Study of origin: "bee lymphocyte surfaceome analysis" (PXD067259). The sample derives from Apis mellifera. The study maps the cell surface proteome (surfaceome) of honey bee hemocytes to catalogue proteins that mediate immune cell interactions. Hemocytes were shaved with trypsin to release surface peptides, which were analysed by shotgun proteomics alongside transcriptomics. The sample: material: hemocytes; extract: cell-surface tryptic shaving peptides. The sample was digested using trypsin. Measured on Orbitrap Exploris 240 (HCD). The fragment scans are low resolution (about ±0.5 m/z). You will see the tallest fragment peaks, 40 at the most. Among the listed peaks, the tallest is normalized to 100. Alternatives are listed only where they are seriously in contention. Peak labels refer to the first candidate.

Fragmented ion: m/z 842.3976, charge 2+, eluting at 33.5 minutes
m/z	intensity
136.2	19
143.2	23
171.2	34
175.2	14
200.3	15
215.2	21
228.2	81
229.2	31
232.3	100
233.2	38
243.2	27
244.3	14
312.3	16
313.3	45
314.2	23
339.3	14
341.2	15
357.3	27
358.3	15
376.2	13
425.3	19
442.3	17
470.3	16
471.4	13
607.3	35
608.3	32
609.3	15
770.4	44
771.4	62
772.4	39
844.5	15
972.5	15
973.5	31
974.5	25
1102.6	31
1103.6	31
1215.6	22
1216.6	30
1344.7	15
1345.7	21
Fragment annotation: {"136.2": "Imm-Y", "143.2": "a2", "171.2": "b2", "175.2": "y1", "200.3": "a3", "215.2": "y2-NH3", "228.2": "b3", "232.3": "y2", "313.3": "a4", "341.2": "b4", "442.3": "a5", "470.3": "b5", "607.3": "y5", "770.4": "y6", "972.5": "y8"}
Top hit: LGGLELESDYPYDGR
Probability: 99%
Mods: none; Molecular formula: C74H110N18O27; Mass error: +1.1 ppm; Intensity explained: 44%; Bonds covered: 9 of 14; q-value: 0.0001; Protein: Cysteine proteinase CG12163 isoform X1 (408851, A0A7M7GV42); Position in protein: 742-756; Species: Apis mellifera; Stretches of unproven order: L1-G2, L6-E7, S8-D9, P11-D13